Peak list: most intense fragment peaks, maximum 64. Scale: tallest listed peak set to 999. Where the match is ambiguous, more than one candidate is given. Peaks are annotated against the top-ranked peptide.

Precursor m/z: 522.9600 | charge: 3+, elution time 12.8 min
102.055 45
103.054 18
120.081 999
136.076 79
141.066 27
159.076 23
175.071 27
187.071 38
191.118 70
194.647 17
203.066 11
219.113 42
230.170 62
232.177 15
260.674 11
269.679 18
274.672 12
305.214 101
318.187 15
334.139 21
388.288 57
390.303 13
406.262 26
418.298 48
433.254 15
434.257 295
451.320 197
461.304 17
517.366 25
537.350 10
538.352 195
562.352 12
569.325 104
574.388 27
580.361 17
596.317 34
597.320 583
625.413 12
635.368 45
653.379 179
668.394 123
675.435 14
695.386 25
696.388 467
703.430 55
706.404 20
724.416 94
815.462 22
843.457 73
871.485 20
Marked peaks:
102.055  immonium E
120.081  immonium F
136.076  immonium Y
159.076  int. AD-CO
175.071  int. DS-CO
187.071  int. AD
191.118  int. FA-CO
203.066  int. DS
219.113  int. FA
260.674  y2-H2O++
269.679  y2++
305.214  intact tag
318.187  y3-H2O++
334.139  int. FAD
406.262  a1
434.257  b1
451.320  y1
538.352  y2
569.325  a2
597.320  b2
635.368  y3-H2O
653.379  y3
668.394  a3
696.388  b3
706.404  y4-H2O
724.416  y4
815.462  a4
843.457  b4
871.485  y5
Top candidate: [TMTpro]-EYVFADSK[TMTpro]
Probability: 99%
Mods: a TMTpro tag on the N-terminus and a TMTpro tag on K8 | Chemical formula: C60[13C]14H113N11[15N]4O21 | Monoisotopic mass: 1565.8587 Da | Precursor mass error: -0.3 ppm | Bond coverage: 7 of 7 | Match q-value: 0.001 | Source protein: Phosphatidylinositol 3,4,5-trisphosphate 5-phosphatase 1 (Inpp5d, Q9ES52) | Location: 375-382 | Protein's organism: Mus musculus | Measured neutral mass: 1565.858 Da | Residues the ladder does not order: none

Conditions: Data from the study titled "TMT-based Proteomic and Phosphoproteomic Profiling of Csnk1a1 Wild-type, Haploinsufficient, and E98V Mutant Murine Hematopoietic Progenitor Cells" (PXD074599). The sample derives from Mus musculus. Sample details: material: hematopoietic progenitor cells; extract: total proteome; mixed genotypes: Csnk1a1 wild type, heterozygous floxed, haploinsufficient, E98V mutant; fraction: 28. The sample was digested using trypsin. The peptide ions were fragmented by HCD; the mass spectrometer was Orbitrap Exploris 480.